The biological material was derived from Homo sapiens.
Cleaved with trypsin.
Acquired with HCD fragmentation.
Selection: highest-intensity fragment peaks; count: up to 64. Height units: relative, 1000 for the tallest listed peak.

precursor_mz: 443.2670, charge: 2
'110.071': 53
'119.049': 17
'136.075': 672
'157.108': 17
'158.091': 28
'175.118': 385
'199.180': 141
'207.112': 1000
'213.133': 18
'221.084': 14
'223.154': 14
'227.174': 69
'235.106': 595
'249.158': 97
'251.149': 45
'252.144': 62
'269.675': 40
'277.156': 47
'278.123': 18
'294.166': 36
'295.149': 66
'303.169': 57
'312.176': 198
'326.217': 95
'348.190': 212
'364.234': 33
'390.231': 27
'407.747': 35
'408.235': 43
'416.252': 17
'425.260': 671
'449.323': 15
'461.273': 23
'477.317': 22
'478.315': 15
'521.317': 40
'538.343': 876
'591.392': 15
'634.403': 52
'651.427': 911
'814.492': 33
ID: AYLLLHR
Conf.: confident, 99%
Chemical formula: C42H68N12O9
Cleavages seen: 6 of 6
From protein: Ubiquitin-conjugating enzyme E2 U (UBE2U, Q5VVX9)
Protein positions: 5-11
Marked peaks:
175.118	y1
312.176	y2
425.260	y3
538.343	y4
269.675	y4^2+
651.427	y5
326.217	y5^2+
814.492	y6
407.747	y6^2+
235.106	b2
348.190	b3
461.273	b4
157.108	y1-H2O
158.091	y1-NH3
294.166	y2-H2O
295.149	y2-NH3
408.235	y3-NH3
521.317	y4-NH3
634.403	y5-NH3
207.112	a2
199.180	int. LL-CO
223.154	int. LH-CO
227.174	int. LL
251.149	int. LH
364.234	int. LLH
477.317	int. LLLH
110.071	imm(H)
136.075	imm(Y)